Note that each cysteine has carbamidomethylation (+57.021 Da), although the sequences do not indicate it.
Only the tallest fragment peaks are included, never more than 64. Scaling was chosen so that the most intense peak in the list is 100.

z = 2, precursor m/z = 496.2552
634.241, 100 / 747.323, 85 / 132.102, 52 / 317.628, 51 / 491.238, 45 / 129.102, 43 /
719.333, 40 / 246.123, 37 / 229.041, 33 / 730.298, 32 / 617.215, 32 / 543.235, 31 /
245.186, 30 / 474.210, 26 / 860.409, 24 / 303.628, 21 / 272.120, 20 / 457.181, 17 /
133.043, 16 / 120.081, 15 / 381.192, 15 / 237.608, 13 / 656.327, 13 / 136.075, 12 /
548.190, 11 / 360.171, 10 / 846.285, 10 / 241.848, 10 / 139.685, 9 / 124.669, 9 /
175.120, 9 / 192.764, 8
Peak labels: y1 +L (132.102), y2 +L (245.186), b3 +KAC (360.171), b4 +N (474.210), b4^2+ (237.608), b5 +C (634.241), b5^2+ (317.628), b6 +L (747.323), b7 +L (860.409), b4-17 (457.181), b5-17 (617.215), b6-17 (730.298), a6 (719.333), internal-CNCL (548.190), immonium C(cam) (133.043)
Peptide candidates:
  KACNCLLL (confidence 99%)
Calculated mass: 990.4991 Da
Precursor mass error: -3.2 ppm
Matched intensity: 61%
Bond coverage: 5 of 7
Precursor neutral mass: 990.496 Da
Order taken from the database: K1-C3

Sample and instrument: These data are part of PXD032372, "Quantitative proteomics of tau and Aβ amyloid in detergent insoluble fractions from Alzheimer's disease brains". The sample under study is from Homo sapiens. Conditions of this sample: material: frontal cortex; clinical group: Alzheimer's disease. Digestion: Lys-N. Instrument: Orbitrap Eclipse, HCD.